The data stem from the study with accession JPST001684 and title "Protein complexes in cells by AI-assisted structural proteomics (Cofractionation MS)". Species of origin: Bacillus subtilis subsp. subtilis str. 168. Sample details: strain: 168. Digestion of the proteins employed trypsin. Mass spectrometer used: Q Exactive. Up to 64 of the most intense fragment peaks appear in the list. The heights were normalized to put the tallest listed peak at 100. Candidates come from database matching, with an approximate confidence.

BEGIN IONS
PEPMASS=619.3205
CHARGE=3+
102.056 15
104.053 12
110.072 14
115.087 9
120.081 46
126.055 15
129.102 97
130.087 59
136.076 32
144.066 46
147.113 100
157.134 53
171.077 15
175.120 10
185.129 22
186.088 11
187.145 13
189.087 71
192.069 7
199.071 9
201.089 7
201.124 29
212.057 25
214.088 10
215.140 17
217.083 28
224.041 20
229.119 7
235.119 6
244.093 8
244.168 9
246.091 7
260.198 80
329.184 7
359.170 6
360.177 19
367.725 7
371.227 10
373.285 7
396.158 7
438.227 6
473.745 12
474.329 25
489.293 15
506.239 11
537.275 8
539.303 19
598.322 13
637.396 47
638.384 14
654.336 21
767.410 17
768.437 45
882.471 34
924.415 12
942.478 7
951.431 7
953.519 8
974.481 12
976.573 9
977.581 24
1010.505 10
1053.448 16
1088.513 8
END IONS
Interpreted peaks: y1 +K = 147.113; y2 +L = 260.198; y3 +I = 373.285; y3²⁺ = 187.145; y4 +T = 474.329; y5 +Y = 637.396; y6 +M = 768.437; y7 +N = 882.471; y8 +A = 953.519; b2 +DT = 217.083; b9 = 974.481; b10 +N = 1088.513; y1-H2O = 129.102; y1-NH3 = 130.087; b2-H2O = 199.071; a2 = 189.087; int AN = 186.088; int EA = 201.089; int TI = 215.140; int NM = 246.091; int MYT = 396.158; E immonium = 102.056; M immonium = 104.053; Y immonium = 136.076
Top candidate: DTTKKEEAANMYTILK - 0.99
Chemical formula: C80H134N20O28S
Precursor mass error: -0.0 ppm
Intensity explained: 55%
Source protein: RQC P-site tRNA stabilizing factor (rqcP, P37557)
Location: 65-80
Taxon: Bacillus subtilis
Precursor neutral mass: 1854.940 Da
Residues whose order the peaks leave open: D1-T2, T3-A8